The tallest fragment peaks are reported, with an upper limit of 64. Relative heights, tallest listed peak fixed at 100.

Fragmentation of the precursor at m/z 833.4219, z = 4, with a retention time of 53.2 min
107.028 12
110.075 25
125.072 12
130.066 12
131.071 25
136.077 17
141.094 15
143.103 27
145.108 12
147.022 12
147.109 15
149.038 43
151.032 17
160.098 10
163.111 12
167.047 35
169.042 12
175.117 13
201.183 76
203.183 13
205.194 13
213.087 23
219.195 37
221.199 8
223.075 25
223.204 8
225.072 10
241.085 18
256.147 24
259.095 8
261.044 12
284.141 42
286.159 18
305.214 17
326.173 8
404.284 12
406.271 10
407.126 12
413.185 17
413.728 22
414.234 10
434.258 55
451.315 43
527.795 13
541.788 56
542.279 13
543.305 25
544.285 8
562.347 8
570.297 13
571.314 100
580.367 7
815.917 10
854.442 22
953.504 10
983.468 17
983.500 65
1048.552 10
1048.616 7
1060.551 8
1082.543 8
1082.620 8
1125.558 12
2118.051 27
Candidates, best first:
- (+304.21)-EHPWEVMPDLYFYRDPEEIEK(+304.21) 0.90
Formula: C140[13C]14H224N34[15N]2O44S
Intensity explained: 35%
Measured neutral mass: 3329.658 Da
Assigned peaks: 136.08 is Y immonium, 286.16 is b2 2+, 305.21 is whole tag, 326.17 is int PDL, 434.26 is b1, 451.32 is y1, 541.79 is b6 2+, 562.35 is y2-H2O, 571.31 is b2, 580.37 is y2, 854.44 is b4, 953.50 is y12 2+, 983.50 is b5, 1082.54 is b6, 2118.05 is y14

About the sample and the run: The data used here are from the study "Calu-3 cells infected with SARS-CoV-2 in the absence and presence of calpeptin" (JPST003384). The sample originates from Homo sapiens. Sample conditions: strain: Calu-3; material: cells. Proteins were digested with trypsin. Analysis was carried out on TripleTOF 5600.